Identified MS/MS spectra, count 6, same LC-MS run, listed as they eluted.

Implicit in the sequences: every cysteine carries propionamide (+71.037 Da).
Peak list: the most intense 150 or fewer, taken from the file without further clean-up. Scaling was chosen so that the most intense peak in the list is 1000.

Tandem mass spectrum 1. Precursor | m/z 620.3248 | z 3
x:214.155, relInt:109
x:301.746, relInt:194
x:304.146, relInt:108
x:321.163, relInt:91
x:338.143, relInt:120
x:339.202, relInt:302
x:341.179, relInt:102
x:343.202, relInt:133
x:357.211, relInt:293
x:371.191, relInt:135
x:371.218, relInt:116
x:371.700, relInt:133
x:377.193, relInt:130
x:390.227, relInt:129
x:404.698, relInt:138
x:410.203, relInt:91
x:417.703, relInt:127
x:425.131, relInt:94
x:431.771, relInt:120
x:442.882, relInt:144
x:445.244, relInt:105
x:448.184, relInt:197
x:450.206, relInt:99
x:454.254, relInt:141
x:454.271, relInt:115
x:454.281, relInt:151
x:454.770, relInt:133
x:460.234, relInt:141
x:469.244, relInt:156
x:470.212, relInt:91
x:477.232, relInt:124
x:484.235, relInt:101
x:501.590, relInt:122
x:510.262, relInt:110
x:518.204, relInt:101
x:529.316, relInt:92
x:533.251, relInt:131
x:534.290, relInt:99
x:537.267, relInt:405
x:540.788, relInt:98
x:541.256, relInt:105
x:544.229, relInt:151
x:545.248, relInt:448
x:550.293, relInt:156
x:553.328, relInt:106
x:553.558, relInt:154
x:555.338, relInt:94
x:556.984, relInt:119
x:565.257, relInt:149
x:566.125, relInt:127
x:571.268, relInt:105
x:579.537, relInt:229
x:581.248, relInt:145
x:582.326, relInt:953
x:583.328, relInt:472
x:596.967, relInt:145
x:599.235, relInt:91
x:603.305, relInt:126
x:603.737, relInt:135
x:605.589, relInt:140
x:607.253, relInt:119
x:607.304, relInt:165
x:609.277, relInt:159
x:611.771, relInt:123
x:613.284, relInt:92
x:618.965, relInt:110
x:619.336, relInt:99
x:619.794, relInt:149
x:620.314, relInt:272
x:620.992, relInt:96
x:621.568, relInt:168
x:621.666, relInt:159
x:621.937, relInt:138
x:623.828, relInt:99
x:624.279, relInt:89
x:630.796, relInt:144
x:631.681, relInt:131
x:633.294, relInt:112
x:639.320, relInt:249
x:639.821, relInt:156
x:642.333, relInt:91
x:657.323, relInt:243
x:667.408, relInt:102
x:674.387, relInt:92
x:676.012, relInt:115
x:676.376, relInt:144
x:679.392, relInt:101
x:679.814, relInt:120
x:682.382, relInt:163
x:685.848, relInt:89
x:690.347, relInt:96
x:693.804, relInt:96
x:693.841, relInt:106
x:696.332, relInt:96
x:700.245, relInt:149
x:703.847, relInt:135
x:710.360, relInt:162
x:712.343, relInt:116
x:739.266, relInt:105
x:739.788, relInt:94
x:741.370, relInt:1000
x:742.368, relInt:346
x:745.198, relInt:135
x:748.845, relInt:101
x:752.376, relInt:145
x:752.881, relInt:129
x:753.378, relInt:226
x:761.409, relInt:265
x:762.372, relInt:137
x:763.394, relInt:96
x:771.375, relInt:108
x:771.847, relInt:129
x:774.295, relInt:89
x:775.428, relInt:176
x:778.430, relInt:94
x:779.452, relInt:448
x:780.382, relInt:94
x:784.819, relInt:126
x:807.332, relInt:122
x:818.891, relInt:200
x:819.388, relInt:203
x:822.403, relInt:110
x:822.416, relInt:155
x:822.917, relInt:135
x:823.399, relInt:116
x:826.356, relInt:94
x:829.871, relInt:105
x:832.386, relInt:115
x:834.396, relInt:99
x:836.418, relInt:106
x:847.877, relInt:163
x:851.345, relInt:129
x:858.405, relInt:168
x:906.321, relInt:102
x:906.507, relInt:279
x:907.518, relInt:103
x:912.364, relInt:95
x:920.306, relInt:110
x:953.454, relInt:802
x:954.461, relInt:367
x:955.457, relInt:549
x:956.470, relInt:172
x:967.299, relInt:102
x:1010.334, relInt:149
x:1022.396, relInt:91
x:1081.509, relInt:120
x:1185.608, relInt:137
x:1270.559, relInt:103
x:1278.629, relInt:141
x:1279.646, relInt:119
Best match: DKLPQPVQPDPVSHCK (0.90)
Annotation:
y6 741.370
b5 582.326
y8 953.454
b5 M+1 583.328
y4 545.248
int PVQPD 537.267
y8 M+1 954.461
y6 M+1 742.368
b3-H2O 339.202
b3 357.211
b8 906.507
b7-NH3 761.409
y11^2+ 639.320
y11^2+ M+1 639.821
y11-NH3^2+ 630.796
y6^2+ 371.191
y8^2+ 477.232
y13^3+ 501.590
y9 1081.509
b4 454.271
b8-NH3^2+ 445.244
y9^2+ 541.256
b8 M+1 907.518
y2 321.163

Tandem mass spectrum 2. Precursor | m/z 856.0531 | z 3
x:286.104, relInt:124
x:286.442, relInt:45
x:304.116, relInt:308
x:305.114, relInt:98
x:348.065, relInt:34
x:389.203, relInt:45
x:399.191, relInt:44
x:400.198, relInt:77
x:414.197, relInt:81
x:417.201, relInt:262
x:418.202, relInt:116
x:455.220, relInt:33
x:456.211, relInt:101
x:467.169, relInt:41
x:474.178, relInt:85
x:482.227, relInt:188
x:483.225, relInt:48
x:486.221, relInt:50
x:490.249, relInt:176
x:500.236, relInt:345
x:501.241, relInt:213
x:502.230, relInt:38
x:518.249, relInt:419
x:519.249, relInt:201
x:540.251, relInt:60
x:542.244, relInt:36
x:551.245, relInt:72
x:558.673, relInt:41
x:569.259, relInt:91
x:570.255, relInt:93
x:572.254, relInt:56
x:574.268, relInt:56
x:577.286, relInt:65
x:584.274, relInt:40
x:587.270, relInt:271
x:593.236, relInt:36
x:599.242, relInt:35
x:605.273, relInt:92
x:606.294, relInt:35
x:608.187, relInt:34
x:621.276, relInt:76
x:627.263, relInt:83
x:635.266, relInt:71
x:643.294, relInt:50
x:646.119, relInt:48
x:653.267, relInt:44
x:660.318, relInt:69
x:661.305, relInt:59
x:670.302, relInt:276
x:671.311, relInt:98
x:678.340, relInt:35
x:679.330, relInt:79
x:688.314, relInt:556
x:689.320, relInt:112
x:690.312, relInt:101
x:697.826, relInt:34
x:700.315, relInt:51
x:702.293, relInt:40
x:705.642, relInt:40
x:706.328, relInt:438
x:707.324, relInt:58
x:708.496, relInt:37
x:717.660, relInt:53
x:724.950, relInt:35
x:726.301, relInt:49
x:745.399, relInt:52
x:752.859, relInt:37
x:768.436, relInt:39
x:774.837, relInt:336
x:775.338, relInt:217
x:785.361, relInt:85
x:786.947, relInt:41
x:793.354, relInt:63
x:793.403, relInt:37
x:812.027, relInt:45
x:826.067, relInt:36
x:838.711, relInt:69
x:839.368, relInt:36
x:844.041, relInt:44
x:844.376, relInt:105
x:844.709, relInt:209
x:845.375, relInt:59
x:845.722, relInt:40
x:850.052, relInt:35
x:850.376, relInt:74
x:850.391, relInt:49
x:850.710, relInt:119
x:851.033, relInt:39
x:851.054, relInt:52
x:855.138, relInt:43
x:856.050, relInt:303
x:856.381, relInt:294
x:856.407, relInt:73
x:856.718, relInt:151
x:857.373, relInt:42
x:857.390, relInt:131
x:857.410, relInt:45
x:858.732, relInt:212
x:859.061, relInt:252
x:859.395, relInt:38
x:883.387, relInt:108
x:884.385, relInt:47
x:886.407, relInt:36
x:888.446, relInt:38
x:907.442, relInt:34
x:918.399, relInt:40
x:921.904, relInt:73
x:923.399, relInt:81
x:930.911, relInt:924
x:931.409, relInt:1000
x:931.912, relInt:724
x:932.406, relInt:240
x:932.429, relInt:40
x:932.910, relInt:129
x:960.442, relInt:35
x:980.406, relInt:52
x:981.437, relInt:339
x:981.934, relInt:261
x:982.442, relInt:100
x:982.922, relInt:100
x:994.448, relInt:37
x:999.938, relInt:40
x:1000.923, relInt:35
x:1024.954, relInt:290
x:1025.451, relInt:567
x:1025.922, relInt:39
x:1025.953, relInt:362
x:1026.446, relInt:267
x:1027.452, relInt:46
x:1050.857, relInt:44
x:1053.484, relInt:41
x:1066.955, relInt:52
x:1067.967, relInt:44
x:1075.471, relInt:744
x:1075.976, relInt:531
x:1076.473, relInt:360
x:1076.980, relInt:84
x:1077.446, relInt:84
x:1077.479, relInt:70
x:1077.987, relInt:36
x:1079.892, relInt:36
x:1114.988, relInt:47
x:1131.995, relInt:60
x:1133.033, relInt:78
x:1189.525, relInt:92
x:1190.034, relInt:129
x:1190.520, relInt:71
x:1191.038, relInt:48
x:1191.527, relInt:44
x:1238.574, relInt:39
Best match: TSDLTSTPSQPNFNTCTQCHNK (0.90)
Annotation:
y15^2+ M+1 931.409
y15^2+ 930.911
y18^2+ 1075.471
y15^2+ M+2 931.912
y17^2+ M+1 1025.451
b7-H2O 688.314
y18^2+ M+1 1075.976
b7 706.328
b5 518.249
y17^2+ M+2 1025.953
y18^2+ M+2 1076.473
b5-H2O 500.236
y16^2+ 981.437
y12^2+ 774.837
b3 304.116
parent^3+ 856.050
parent^3+ M+1 856.381
y17^2+ 1024.954
b6-H2O 587.270
y17^2+ M+3 1026.446
b4 417.201
y16^2+ M+1 981.934
y15^2+ M+3 932.406
y12^2+ M+1 775.338
b5-H2O M+1 501.241
b5 M+1 519.249
a5 490.249
parent^3+ M+2 856.718
y20^2+ M+1 1190.034
b3-H2O 286.104
parent-NH3^3+ M+1 850.710
b4 M+1 418.202
b7-H2O M+1 689.320
y16^2+ M+2 982.442
int PSQPNF 671.311
b6 605.273
y20^2+ 1189.525
b8-H2O 785.361
y18^2+ M+3 1076.980
int TPSQ 414.197
parent-NH3^3+ 850.376
y15-H2O^2+ 921.904
a6 577.286
y20^3+ 793.354
y19^2+ 1131.995
y4 572.254
y18-NH3^2+ 1066.955
y5 700.315
y11^2+ 726.301
parent-H2O^3+ M+1 850.391
a4 389.203
b4-H2O 399.191
parent-H2O^3+ 850.052

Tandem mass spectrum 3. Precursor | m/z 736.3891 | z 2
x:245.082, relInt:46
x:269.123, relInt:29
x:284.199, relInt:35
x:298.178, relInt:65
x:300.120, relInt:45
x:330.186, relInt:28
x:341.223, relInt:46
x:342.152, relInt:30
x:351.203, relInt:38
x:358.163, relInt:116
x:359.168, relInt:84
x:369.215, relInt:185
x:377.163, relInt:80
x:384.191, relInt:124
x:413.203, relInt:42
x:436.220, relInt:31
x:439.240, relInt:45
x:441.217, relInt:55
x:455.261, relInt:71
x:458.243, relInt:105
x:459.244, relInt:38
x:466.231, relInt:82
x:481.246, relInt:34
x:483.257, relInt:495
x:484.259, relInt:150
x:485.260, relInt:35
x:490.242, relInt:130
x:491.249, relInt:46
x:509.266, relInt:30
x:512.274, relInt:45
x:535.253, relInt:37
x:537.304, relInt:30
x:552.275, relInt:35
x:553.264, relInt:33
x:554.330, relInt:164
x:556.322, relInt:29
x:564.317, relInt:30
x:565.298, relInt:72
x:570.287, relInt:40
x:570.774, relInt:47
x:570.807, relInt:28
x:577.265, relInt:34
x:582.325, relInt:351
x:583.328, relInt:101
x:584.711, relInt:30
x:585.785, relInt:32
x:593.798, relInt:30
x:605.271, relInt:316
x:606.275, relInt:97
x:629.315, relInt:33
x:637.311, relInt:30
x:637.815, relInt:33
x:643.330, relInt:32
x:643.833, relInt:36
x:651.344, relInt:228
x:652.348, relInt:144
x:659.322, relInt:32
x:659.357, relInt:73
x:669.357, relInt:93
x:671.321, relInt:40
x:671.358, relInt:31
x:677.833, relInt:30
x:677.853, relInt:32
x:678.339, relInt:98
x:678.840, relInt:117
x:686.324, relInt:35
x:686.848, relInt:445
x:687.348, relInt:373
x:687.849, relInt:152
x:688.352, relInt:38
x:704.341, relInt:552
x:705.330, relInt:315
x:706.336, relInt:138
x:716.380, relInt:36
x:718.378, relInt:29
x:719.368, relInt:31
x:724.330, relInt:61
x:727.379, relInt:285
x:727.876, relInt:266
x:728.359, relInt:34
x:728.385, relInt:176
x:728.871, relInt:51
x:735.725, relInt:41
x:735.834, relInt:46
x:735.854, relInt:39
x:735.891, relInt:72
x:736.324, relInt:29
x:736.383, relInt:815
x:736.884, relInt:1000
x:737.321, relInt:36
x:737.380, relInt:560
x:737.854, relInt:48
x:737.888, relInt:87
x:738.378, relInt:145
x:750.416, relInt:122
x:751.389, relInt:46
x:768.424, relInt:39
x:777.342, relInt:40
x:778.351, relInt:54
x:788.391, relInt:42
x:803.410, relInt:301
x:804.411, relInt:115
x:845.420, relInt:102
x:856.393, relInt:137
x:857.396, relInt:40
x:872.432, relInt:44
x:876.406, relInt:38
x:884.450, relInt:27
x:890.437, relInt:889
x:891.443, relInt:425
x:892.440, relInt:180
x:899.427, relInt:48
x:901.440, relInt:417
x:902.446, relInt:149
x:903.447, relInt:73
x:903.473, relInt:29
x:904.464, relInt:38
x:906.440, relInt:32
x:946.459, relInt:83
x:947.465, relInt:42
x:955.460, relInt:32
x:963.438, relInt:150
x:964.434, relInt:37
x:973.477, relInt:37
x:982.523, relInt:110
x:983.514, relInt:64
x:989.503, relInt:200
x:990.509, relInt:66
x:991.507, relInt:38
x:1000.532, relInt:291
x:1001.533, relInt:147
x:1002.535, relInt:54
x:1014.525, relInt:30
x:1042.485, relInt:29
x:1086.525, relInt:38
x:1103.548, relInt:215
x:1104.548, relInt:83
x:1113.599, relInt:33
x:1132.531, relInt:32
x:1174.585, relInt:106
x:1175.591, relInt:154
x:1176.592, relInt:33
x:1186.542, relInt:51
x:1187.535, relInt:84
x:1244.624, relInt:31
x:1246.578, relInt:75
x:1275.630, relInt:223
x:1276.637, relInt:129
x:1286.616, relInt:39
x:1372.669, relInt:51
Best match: QVMVIPVGPTCEK (0.90)
Annotation:
parent^2+ M+1 736.884
parent^2+ 736.383
parent^2+ M+2 737.380
y8 901.440
y6 705.330
parent-H2O^2+ 727.379
parent-H2O^2+ M+1 727.876
b6-NH3 651.344
y8 M+1 902.446
b6-NH3 M+1 652.348
y6 M+1 706.336
b7-NH3 750.416
b4 458.243
parent^2+ M+3 737.888
y8 M+2 903.447
b4-NH3 441.217
b4 M+1 459.244
y10 1113.599
y11 1244.624
y9 1014.525
b3-NH3 342.152

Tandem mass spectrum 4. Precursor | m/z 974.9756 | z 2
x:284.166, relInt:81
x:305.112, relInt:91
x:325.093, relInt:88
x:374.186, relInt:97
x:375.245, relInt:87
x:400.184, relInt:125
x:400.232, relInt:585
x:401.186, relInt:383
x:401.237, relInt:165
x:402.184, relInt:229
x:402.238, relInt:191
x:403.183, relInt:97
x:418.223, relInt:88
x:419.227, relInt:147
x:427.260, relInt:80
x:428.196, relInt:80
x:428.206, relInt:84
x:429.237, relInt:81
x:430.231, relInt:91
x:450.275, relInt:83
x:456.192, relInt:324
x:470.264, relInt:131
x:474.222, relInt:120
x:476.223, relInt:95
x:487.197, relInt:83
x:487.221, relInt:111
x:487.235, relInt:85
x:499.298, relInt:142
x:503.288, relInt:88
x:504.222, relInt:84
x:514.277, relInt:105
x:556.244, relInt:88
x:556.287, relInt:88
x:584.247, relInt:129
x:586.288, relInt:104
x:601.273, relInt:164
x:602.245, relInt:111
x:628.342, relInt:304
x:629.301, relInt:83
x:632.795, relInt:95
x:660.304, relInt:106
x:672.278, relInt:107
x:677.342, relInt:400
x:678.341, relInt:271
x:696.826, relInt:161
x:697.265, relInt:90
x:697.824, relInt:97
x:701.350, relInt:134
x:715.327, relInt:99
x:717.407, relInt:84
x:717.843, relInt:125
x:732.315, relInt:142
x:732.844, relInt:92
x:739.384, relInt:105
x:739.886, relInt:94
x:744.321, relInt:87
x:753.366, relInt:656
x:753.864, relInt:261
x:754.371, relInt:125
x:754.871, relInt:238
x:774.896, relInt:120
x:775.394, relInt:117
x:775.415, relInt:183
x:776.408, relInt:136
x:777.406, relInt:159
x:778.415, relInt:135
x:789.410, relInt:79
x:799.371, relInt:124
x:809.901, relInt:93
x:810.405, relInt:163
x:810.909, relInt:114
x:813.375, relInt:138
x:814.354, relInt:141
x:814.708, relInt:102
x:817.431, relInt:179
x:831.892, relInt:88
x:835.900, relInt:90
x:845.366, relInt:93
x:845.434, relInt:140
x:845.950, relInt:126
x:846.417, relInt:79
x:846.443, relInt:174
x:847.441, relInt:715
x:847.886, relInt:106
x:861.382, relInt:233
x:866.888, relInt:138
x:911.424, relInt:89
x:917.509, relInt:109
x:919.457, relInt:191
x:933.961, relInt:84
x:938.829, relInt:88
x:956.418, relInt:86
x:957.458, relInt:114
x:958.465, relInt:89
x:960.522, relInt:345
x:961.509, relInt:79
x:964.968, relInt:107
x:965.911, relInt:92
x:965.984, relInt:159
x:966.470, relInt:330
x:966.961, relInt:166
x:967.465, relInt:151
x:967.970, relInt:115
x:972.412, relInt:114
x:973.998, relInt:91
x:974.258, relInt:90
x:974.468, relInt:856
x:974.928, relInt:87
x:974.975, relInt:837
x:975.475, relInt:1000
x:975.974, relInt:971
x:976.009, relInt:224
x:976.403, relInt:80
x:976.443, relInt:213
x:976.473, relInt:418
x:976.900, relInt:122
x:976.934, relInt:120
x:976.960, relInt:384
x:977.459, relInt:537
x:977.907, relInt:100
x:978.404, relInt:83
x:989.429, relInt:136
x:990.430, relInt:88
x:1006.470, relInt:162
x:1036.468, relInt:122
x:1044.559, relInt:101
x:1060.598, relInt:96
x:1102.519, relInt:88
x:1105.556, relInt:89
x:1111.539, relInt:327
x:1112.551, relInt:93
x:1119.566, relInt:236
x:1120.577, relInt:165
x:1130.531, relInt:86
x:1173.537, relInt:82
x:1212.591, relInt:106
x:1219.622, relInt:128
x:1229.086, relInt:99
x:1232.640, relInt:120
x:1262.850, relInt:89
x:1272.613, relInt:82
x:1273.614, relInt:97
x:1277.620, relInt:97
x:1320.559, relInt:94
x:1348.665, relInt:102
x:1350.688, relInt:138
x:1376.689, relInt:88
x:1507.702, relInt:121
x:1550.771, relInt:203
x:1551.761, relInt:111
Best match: GNMVAQSSDVIAVCQSLR (0.90)
Annotation:
parent^2+ M+1 975.475
parent^2+ M+2 975.974
parent^2+ 974.975
y7 847.441
y5 677.342
y8 960.522
parent-NH3^2+ 966.470
b5-NH3 456.192
y5 M+1 678.341
b4 402.184
b6 601.273
parent-H2O^2+ 965.984
y6 776.408
b10 989.429
b6-NH3 584.247
b10-NH3 972.412
y5-NH3 660.304
y12 1348.665
a4 374.186
b4 M+1 403.183
b13 M+1 1273.614
b10 M+1 990.430
b11 1102.519
y4 503.288
b12 1173.537
b13 1272.613

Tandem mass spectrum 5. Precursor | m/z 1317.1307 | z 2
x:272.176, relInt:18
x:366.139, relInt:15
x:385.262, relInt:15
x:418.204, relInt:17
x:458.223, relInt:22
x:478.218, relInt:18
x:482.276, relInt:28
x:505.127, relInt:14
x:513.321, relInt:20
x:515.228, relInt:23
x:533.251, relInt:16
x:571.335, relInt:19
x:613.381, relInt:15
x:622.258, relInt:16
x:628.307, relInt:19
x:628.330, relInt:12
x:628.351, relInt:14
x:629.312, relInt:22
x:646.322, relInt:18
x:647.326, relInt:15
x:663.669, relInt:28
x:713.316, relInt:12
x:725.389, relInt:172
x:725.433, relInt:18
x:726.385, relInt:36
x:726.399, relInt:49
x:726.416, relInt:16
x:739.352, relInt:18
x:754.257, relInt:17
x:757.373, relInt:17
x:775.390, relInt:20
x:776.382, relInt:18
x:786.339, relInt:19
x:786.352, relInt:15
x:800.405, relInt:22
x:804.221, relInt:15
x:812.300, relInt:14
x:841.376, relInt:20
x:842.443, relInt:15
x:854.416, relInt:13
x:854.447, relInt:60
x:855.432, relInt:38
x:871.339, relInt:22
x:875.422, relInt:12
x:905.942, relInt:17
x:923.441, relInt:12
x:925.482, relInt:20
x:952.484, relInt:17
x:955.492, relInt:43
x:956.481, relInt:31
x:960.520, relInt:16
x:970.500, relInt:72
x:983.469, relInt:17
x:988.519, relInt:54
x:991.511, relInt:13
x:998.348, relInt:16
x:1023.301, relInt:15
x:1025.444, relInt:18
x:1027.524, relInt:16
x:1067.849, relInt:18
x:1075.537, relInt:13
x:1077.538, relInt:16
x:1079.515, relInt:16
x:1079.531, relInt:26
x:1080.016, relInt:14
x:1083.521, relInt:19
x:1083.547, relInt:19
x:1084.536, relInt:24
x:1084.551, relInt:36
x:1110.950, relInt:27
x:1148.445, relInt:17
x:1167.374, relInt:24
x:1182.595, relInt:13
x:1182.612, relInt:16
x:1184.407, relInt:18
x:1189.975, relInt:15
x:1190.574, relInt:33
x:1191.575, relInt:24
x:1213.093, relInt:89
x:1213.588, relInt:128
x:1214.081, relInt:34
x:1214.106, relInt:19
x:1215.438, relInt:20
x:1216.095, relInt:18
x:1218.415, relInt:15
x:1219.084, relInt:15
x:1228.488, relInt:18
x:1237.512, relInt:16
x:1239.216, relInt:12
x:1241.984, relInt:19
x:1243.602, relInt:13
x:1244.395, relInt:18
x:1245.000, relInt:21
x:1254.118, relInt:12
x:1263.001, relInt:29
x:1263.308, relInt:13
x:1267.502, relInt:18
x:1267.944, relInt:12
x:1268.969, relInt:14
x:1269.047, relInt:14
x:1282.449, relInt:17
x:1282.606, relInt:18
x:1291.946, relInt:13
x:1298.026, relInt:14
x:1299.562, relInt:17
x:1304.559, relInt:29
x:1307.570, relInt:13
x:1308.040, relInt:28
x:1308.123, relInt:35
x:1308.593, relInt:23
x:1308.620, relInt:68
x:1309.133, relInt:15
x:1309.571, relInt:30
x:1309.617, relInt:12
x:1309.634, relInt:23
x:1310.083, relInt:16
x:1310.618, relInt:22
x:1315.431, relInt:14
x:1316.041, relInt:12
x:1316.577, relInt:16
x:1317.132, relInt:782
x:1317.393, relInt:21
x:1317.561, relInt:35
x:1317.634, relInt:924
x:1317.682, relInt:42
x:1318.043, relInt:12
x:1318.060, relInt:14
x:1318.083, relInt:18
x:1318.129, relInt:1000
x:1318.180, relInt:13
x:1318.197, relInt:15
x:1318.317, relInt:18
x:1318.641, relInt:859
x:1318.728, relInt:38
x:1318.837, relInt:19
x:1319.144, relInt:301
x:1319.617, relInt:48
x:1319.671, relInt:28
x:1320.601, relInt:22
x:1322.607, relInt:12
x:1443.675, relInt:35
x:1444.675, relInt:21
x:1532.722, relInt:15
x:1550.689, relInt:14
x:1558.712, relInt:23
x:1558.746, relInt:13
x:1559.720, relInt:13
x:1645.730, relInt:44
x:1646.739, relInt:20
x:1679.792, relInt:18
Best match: AMSSVGIQTISDCSVQTEPDQLPR (0.99)
Annotation:
parent^2+ M+1 1317.634
parent^2+ 1317.132
y6 725.389
b10-H2O 970.500
parent-NH3^2+ 1308.620
y7 854.447
b10 988.519
y6 M+1 726.399
y14 1645.730
y8 955.492
y6 M+1 726.385
parent-H2O^2+ 1308.123
y12 1443.675
b12 1190.574
y19^2+ 1079.531
b12 M+1 1191.575
y13 1558.712
b6-H2O 515.228
int VQTE 458.223
y12 M+1 1444.675
y4 513.321
y14 M+1 1646.739
b7-H2O 628.307
y9 1083.547
y2 272.176
y22^2+ 1216.095
b7 646.322
y10 1182.612
a10 960.520
b15-H2O 1532.722
y3 385.262
b7 M+1 647.326
b15 1550.689
y5 628.351
y13 M+1 1559.720
b11 1075.537
b9 875.422

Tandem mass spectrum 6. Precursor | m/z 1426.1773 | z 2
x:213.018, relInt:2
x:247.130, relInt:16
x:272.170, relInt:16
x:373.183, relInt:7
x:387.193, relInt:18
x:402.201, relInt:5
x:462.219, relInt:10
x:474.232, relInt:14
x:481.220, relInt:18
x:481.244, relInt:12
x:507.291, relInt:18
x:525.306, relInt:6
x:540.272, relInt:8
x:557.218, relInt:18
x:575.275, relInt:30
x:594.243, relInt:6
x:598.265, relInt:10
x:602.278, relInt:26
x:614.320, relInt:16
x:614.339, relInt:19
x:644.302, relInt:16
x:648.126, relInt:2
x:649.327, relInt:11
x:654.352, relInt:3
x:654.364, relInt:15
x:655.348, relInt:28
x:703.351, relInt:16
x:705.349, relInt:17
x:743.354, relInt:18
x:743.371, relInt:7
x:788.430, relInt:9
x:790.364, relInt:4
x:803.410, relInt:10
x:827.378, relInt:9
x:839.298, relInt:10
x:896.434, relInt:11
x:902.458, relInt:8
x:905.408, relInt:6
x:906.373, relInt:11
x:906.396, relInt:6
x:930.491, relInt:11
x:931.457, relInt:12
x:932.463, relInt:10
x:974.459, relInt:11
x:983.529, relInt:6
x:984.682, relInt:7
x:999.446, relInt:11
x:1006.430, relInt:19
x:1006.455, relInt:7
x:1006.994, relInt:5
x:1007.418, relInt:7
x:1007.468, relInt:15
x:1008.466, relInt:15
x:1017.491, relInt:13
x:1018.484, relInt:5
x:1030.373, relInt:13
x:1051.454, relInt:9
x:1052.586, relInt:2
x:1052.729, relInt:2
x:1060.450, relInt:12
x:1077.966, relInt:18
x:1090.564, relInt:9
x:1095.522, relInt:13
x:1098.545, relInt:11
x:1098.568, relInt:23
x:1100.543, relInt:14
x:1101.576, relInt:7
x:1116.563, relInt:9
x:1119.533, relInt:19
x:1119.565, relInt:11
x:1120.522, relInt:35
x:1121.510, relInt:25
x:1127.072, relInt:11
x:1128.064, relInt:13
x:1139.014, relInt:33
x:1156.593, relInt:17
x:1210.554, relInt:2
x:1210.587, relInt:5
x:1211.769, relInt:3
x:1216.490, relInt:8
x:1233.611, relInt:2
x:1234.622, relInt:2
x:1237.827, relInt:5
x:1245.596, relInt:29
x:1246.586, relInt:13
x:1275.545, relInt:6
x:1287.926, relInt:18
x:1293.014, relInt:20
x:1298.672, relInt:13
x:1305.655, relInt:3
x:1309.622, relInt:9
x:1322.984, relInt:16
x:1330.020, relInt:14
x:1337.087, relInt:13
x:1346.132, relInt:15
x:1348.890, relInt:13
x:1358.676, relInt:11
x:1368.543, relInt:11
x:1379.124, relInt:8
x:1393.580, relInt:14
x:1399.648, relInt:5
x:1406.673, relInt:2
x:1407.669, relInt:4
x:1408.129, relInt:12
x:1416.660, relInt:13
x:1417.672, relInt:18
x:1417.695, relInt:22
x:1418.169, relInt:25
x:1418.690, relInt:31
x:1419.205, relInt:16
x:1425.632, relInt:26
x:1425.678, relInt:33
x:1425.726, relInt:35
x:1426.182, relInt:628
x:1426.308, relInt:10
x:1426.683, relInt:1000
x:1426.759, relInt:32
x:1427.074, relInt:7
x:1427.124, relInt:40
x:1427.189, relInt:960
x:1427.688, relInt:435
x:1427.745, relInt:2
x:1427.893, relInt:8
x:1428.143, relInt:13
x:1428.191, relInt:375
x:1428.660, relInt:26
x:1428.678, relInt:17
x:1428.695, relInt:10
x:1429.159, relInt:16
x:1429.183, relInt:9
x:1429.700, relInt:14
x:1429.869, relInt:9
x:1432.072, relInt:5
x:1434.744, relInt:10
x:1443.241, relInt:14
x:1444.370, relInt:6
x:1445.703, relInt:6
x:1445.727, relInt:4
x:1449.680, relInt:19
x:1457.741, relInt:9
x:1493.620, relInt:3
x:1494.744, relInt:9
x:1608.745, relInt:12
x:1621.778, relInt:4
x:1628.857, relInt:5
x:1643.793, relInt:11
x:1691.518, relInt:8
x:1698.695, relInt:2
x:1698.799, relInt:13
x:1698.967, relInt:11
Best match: TPVVQEFESVELSCIITDSQTSDPR (0.95)
Annotation:
parent^2+ M+1 1426.683
parent^2+ 1426.182
y5 575.275
b11 1245.596
parent-NH3^2+ M+1 1418.169
y10 1119.533
y3 387.193
b5-H2O 507.291
parent-NH3^2+ 1417.672
y2 272.170
y6 703.351
y4 474.232
b9 1017.491
b12 1358.676
b10-H2O 1098.545
b10 1116.563
y9 1006.455
b5 525.306
y8 905.408
b13 1445.703
y7 790.364
b6 654.352
y12 1406.673

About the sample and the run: Sample origin: Homo sapiens. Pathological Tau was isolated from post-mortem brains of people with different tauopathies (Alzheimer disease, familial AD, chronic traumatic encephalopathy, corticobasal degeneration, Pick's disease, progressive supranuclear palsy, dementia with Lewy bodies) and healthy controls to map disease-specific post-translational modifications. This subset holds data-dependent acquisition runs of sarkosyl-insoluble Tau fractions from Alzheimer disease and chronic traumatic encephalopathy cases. The sample: material: cerebral cortex; clinical group: chronic traumatic encephalopathy; extract: sarkosyl-insoluble fraction. Proteolytic enzyme: trypsin. Mass spectrometer: timsTOF Pro.